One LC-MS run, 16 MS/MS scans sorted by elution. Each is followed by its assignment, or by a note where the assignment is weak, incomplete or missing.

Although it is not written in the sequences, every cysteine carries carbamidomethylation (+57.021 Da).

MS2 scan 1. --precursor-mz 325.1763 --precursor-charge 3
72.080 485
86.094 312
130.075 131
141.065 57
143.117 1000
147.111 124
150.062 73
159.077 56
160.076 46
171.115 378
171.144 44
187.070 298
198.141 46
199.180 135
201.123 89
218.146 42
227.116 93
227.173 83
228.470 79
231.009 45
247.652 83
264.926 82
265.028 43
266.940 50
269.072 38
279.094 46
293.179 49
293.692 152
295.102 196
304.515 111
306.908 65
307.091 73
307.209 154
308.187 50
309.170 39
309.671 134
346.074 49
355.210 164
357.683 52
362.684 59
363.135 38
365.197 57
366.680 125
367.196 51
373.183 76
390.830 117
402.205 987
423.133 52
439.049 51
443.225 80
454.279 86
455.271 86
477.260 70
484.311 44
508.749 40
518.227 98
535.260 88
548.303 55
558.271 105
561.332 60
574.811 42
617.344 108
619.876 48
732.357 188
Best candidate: AVADYVHAK (99%)
Monoisotopic mass: 972.5029 Da
Explained intensity: 54%
Backbone bonds with an ion: 7 of 8
Peak labels: imm. V (72.080), a2 (143.117), y1 (147.111), AD-CO internal (159.077), b2 (171.115), AD internal (187.070), y2-NH3 (201.123), y2 (218.146), DY internal (279.094), y5++ (309.170), y3 (355.210), y6-H2O++ (357.683), y6++ (366.680), y7++ (402.205), y8-NH3++ (443.225), y4 (454.279), y5 (617.344), y6 (732.357)

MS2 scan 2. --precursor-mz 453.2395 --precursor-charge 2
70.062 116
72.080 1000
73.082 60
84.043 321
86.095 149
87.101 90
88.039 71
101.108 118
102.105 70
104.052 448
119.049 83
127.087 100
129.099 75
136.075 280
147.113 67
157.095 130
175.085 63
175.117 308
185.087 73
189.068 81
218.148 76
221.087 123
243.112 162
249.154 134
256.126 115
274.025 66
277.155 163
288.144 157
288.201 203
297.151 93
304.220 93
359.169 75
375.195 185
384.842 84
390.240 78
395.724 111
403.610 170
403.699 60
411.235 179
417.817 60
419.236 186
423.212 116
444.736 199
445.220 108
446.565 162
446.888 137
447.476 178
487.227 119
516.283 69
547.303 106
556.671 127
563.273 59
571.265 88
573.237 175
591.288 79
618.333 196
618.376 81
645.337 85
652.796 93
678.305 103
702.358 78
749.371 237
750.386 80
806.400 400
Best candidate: VGMAQMLR (99%)
Monoisotopic mass: 904.4623 Da
Explained intensity: 46%
Backbone bonds with an ion: 7 of 7
Peak labels: imm. V (72.080), imm. V 13C (73.082), imm. Q-NH3 (84.043), imm. L/I (86.095), imm. M (104.052), a2 (129.099), b2 (157.095), y1 (175.117), GM internal (189.068), y2 (288.201), b4 (359.169), y6++ (375.195), y7++ (403.699), y3 (419.236), b5 (487.227), y4 (547.303), y5 (618.333), y6 (749.371), y7 (806.400)

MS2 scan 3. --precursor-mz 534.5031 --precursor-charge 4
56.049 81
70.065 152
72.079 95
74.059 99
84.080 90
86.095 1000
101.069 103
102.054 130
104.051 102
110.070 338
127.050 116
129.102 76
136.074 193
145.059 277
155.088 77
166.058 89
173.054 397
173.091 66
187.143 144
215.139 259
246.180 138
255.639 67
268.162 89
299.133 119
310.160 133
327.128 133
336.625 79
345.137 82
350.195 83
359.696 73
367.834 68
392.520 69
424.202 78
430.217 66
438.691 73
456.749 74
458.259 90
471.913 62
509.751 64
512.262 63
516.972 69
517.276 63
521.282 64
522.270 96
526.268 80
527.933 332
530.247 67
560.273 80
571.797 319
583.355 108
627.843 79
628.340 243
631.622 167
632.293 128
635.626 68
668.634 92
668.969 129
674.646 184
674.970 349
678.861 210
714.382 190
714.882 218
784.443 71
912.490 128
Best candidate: IETGHQDTVHGIAMDYYGK (90%)
Monoisotopic mass: 2133.9790 Da
Explained intensity: 32%
Backbone bonds with an ion: 5 of 18
Peak labels: imm. V (72.079), y1++ (74.059), imm. K-NH3 (84.080), imm. L/I (86.095), imm. E (102.054), imm. M (104.051), imm. H (110.070), y1-H2O (129.102), imm. Y (136.074), a2 (215.139), b11+++ (392.520), b12+++ (430.217), p-NH3++++ (530.247), y17+++ (631.622), y18+++ (674.646)

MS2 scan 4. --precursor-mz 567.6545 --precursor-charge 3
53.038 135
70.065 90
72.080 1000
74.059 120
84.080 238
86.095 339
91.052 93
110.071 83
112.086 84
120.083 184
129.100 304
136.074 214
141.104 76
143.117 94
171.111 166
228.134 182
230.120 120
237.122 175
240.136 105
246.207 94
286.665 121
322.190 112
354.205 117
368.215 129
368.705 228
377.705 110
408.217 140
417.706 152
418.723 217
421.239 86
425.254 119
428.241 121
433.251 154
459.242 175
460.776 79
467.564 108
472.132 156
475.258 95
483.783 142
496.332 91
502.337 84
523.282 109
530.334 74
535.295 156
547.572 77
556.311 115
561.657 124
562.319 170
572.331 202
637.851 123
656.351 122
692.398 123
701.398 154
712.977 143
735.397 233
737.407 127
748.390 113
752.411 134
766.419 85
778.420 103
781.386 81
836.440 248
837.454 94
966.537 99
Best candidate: VAEKPLNLTYIHFR (99%)
Monoisotopic mass: 1699.9410 Da
Explained intensity: 51%
Backbone bonds with an ion: 8 of 13
Peak labels: imm. P (70.065), imm. V (72.080), imm. T (74.059), imm. K-NH3 (84.080), imm. L/I (86.095), imm. H (110.071), imm. R-NH3 (112.086), imm. F (120.083), imm. Y (136.074), a2 (143.117), b2 (171.111), LN internal (228.134), y4++ (286.665), y2 (322.190), y6++ (418.723), y3 (459.242), y7++ (475.258), b9++ (483.783), y8-H2O++ (523.282), b10-H2O++ (556.311), p-H2O+++ (561.657), y4 (572.331), y11-H2O++ (692.398), y11++ (701.398), y5 (735.397), y6 (836.440)

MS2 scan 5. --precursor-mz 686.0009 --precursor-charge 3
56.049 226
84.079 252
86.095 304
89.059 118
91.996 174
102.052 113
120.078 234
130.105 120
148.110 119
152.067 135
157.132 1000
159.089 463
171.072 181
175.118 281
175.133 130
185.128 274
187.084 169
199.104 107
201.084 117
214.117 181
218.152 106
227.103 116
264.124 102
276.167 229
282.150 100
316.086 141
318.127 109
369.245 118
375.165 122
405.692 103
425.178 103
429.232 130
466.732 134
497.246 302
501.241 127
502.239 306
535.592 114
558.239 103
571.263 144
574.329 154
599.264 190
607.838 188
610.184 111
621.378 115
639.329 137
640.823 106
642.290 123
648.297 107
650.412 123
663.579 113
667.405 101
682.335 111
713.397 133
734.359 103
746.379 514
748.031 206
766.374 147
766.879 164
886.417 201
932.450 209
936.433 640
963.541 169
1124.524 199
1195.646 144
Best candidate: AITSTDKFEMWGDGLQTR (90%)
Monoisotopic mass: 2054.9731 Da
Explained intensity: 44%
Backbone bonds with an ion: 8 of 17
Peak labels: imm. L/I (86.095), imm. F (120.078), a2 (157.132), imm. W (159.089), y1 (175.118), b2 (185.128), y2 (276.167), MW internal (318.127), y8++ (466.732), b9++ (497.246), b6-H2O (571.263), y5 (574.329), y12++ (734.359), y7 (746.379), y8 (932.450), y16++ (936.433), b10 (1124.524)

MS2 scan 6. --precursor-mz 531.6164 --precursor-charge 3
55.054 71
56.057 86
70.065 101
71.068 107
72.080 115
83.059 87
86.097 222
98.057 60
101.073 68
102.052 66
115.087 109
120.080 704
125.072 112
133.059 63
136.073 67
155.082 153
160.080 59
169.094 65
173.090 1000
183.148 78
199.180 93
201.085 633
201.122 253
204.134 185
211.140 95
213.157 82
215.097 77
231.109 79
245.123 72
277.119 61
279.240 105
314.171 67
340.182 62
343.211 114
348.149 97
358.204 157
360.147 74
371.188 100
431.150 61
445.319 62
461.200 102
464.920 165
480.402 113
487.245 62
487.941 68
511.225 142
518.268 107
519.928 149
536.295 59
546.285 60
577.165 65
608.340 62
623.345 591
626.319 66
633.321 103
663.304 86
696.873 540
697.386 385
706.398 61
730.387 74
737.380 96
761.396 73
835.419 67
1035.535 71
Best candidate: AEFPIFDKVEVNGK (90%)
Monoisotopic mass: 1591.8246 Da
Explained intensity: 52%
Backbone bonds with an ion: 6 of 13
Peak labels: imm. P (70.065), imm. V (72.080), imm. L/I (86.097), imm. F (120.080), a2 (173.090), b2 (201.085), y2 (204.134), EF internal (277.119), y6-H2O++ (314.171), b3 (348.149), y12+++ (464.920), y9++ (518.268), y5 (546.285), y11++ (623.345), y12++ (696.873), y13++ (761.396), y9 (1035.535)

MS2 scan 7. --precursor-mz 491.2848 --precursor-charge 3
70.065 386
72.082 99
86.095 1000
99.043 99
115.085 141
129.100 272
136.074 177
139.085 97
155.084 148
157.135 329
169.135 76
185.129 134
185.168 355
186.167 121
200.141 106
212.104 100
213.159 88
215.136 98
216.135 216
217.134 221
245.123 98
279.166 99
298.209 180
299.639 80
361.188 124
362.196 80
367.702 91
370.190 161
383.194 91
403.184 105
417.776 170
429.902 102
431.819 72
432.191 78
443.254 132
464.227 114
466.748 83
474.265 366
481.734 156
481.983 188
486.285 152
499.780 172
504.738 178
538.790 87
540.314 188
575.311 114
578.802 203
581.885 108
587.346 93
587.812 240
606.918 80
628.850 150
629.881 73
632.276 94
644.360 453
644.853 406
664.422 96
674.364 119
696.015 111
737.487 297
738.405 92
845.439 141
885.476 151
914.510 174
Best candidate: SKPGGLPTFLLADR (90%)
Monoisotopic mass: 1470.8195 Da
Explained intensity: 33%
Backbone bonds with an ion: 6 of 13
Peak labels: imm. P (70.065), imm. L/I (86.095), PGG internal (212.104), b2 (216.135), LLA internal (298.209), y3 (361.188), b9++ (443.254), y4 (474.265), b10++ (499.780), b6 (540.314), y5 (587.346), y12++ (628.850), b8 (738.405), b9 (885.476), y8-H2O (914.510)

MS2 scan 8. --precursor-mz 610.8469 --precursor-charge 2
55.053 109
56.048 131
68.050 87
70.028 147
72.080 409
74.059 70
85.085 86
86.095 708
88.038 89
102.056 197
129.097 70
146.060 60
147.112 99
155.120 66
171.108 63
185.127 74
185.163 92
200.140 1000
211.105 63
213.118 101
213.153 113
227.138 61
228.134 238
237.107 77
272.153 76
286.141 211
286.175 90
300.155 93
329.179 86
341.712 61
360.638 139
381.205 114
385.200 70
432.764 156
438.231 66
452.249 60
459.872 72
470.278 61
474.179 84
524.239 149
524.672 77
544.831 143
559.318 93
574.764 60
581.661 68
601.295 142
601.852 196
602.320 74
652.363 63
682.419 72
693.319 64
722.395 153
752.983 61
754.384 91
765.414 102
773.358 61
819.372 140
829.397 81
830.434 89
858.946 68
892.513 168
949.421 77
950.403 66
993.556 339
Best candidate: NITGLVELYAK (90%)
Monoisotopic mass: 1219.6812 Da
Explained intensity: 46%
Backbone bonds with an ion: 4 of 10
Peak labels: imm. V (72.080), imm. T (74.059), imm. L/I (86.095), imm. E (102.056), y1 (147.112), a2 (200.140), b2-NH3 (211.105), b2 (228.134), b3 (329.179), y10-H2O++ (544.831), p-H2O++ (601.852), y6 (722.395), y8 (892.513), y9 (993.556)

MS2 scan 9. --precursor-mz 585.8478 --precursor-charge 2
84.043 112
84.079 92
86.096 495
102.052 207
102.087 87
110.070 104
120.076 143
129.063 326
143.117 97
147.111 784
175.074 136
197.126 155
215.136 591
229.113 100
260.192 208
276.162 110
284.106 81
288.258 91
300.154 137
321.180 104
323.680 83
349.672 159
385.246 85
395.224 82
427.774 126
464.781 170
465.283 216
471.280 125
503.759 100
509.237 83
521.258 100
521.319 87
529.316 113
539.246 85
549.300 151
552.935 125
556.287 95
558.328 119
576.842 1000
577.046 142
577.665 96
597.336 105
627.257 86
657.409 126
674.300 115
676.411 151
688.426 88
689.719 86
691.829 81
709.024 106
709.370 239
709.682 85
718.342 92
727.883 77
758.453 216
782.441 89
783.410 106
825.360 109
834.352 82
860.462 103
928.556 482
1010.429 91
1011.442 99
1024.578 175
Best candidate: EIGLTFHLLK (99%)
Monoisotopic mass: 1169.6808 Da
Explained intensity: 45%
Backbone bonds with an ion: 7 of 9
Peak labels: imm. E-H2O (84.043), imm. L/I (86.096), imm. H (110.070), y1 (147.111), a2 (215.136), y2 (260.192), b3 (300.154), b4-H2O (395.224), y8++ (464.781), y9++ (521.319), p-H2O++ (576.842), y5 (657.409), y6 (758.453), y8 (928.556), b9 (1024.578)

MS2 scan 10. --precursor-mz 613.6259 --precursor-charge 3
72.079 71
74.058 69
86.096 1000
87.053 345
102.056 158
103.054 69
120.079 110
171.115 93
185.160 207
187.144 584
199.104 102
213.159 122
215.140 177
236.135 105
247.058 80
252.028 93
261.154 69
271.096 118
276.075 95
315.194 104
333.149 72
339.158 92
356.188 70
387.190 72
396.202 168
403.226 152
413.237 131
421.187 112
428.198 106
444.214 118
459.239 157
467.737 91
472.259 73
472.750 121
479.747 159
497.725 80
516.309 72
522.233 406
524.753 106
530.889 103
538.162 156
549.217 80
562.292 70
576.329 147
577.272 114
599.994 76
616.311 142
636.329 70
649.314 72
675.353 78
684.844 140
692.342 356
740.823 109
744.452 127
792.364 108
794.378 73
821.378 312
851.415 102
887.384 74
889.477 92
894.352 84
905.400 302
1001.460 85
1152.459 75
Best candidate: TLEDAFNNLEGITCNK (99%)
Monoisotopic mass: 1837.8516 Da
Explained intensity: 45%
Backbone bonds with an ion: 8 of 15
Peak labels: imm. L/I (86.096), imm. E (102.056), imm. F (120.079), GI internal (171.115), a2 (187.144), b2 (215.140), y2 (261.154), LEGI internal (413.237), y3 (421.187), y8++ (467.737), y4 (522.233), y9++ (524.753), y6 (692.342), y7 (821.378), b8-H2O (887.384), b8 (905.400), b9-NH3 (1001.460)

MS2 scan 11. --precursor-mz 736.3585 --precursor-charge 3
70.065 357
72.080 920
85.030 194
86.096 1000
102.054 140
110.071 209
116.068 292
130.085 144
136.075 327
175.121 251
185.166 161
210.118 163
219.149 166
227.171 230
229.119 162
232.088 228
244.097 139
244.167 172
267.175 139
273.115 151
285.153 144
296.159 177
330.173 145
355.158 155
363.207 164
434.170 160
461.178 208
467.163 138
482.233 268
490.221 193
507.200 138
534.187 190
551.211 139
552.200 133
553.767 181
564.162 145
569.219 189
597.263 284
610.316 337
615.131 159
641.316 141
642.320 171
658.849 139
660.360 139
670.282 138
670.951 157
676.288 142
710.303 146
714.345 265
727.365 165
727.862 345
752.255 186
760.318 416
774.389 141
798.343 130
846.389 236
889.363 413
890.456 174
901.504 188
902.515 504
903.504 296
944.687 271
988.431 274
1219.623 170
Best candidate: FVNEGELGPYIVEYDGSYR (90%)
Monoisotopic mass: 2206.0219 Da
Explained intensity: 38%
Backbone bonds with an ion: 9 of 18
Peak labels: imm. P (70.065), imm. V (72.080), imm. L/I (86.096), imm. E (102.054), imm. Y (136.075), y1 (175.121), a2 (219.149), y4 (482.233), b4 (490.221), y5 (597.263), b6 (676.288), y6 (760.318), b8 (846.389), y7 (889.363), y8 (988.431), b11 (1219.623)

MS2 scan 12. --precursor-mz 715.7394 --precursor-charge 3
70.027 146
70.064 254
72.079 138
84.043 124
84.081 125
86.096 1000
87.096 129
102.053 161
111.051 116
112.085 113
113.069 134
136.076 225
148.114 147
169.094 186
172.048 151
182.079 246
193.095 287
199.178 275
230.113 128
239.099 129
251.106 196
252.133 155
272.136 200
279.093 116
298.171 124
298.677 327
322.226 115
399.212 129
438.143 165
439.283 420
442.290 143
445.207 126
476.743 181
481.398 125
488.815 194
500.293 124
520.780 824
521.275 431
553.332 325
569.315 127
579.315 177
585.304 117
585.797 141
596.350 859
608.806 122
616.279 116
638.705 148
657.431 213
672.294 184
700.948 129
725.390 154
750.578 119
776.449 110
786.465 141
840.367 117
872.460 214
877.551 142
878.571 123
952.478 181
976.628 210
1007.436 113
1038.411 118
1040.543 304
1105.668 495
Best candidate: LLLRPGNLVEPAFEPGPGLR (90%)
Monoisotopic mass: 2144.2106 Da
Explained intensity: 51%
Backbone bonds with an ion: 6 of 19
Peak labels: imm. P (70.064), imm. V (72.079), imm. E-H2O (84.043), imm. L/I (86.096), imm. R-NH3 (112.085), a2 (199.178), PGP internal (252.133), y6++ (298.677), b8++ (439.283), EPAF internal (445.207), b9++ (488.815), y10++ (520.780), b10++ (553.332), y6-NH3 (579.315), y11++ (585.304), y6 (596.350), y7 (725.390), y8 (872.460), b8 (877.551), b9 (976.628), y10 (1040.543), b10 (1105.668)

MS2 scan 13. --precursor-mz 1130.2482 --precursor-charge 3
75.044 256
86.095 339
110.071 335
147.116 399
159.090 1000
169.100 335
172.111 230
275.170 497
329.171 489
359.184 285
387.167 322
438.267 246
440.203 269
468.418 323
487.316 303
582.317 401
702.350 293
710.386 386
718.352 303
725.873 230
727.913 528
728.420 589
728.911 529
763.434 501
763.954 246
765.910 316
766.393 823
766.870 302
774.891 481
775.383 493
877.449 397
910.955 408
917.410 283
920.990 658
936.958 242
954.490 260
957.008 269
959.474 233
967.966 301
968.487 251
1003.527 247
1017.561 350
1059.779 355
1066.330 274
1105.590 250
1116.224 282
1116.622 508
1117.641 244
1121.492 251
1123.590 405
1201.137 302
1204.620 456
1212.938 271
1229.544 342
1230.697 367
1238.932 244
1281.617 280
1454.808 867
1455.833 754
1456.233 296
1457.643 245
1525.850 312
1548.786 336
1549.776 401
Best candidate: IDQAHPVGVTSVSWAPSMAPGALVGSGLTDLVQK (60%); alternatively another sequence or form (40%)
Peak labels: imm. L/I (86.095), imm. H (110.071), imm. W (159.090), y2 (275.170), APSM internal (387.167), PGALV internal (438.267), y4 (487.316), y15++ (727.913), y15++ 13C (728.420), y16++ (763.434), b15-NH3++ (766.393), b15++ (774.891), y19++ (920.990), b19-NH3++ (959.474), b19++ (967.966), y10 (1017.561), y11 (1116.622), b12 (1204.620), y15 (1454.808), y16 (1525.850), b15 (1548.786), b15 13C (1549.776)

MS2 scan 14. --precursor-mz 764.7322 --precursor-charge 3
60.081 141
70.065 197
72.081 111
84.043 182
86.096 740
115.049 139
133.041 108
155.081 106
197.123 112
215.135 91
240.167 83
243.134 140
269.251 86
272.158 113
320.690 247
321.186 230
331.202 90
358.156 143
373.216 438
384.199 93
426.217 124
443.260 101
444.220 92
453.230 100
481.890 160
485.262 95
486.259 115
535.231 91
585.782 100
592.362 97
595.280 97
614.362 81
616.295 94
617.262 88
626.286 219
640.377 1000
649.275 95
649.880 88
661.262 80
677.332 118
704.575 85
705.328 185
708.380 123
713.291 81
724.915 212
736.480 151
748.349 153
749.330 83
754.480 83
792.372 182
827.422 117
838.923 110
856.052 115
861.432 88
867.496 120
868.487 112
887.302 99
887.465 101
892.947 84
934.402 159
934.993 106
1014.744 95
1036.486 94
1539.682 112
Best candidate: ELDLYASLVNCFNLPGLPTR (90%)
Monoisotopic mass: 2291.1620 Da
Explained intensity: 44%
Backbone bonds with an ion: 7 of 19
Peak labels: imm. P (70.065), imm. V (72.081), imm. E-H2O (84.043), imm. L/I (86.096), imm. C(cam) (133.041), a2 (215.135), b2 (243.134), ASL internal (272.158), y6++ (320.690), b3 (358.156), y3 (373.216), b4-H2O (453.230), CFNL internal (535.231), b5-H2O (616.295), y6 (640.377), b7 (792.372), y8 (867.496), b13 (1539.682)

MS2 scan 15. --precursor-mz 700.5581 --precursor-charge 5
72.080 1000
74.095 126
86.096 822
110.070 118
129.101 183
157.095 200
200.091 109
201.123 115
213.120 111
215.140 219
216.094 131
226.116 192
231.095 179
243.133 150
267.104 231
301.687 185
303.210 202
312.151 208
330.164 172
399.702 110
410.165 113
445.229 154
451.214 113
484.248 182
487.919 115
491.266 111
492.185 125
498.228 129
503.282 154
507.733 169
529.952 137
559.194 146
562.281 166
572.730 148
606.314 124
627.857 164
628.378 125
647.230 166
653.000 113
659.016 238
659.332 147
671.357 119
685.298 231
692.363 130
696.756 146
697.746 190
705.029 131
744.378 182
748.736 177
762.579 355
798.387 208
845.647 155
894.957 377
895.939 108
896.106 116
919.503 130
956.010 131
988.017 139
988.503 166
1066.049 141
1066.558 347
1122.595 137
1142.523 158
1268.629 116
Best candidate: HEEFAALNTEILGVSVDSVFSHLAWVQTDRK (90%)
Monoisotopic mass: 3497.7579 Da
Explained intensity: 42%
Backbone bonds with an ion: 10 of 30
Peak labels: imm. V (72.080), imm. L/I (86.096), imm. H (110.070), y1-H2O (129.101), b2 (267.104), y2 (303.210), b9-H2O++ (498.228), y17+++ (659.016), b6 (685.298), y12++ (744.378), y20+++ (748.736), b7 (798.387), y15++ (894.957), y17++ (988.017), y19++ (1066.049), y19++ 13C (1066.558), y20++ (1122.595), b10 (1142.523)

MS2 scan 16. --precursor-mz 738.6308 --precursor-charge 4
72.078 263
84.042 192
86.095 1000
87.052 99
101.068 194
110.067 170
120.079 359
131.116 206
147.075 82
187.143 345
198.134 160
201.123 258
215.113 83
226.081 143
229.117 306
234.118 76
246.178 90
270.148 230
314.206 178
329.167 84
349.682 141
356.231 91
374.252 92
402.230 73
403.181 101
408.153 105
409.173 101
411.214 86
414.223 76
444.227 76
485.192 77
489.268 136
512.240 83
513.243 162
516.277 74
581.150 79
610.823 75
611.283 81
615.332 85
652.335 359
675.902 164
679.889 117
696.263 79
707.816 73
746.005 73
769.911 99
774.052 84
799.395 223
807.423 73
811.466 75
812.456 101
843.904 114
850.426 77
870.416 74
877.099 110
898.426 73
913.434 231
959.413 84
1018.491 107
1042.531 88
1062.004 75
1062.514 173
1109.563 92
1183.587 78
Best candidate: SSLDLVTIAQALHWFDLQNFYDQVK (90%)
Monoisotopic mass: 2950.4865 Da
Explained intensity: 43%
Backbone bonds with an ion: 9 of 24
Peak labels: imm. V (72.078), imm. L/I (86.095), imm. F (120.079), a2 (147.075), y2 (246.178), b3-H2O (270.148), LVT internal (314.206), y3-H2O (356.231), b4 (403.181), y4 (489.268), y8-H2O++ (512.240), b6 (615.332), y5 (652.335), y6 (799.395), b8-H2O (811.466), y13++ (870.416), y7 (913.434), y17++ (1062.004), y17++ 13C (1062.514), y18-H2O++ (1109.563)

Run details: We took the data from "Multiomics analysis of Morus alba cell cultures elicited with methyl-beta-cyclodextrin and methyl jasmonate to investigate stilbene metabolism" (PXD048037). The sample analysed here came from Morus alba. Sample details: material: suspension culture cells; extract: total protein, phenol extraction, tryptic digest; time: 72 h. Peptides were generated by digestion with trypsin. The peptide ions were fragmented by CID; the mass spectrometer was 6550 iFunnel Q-TOF LC/MS.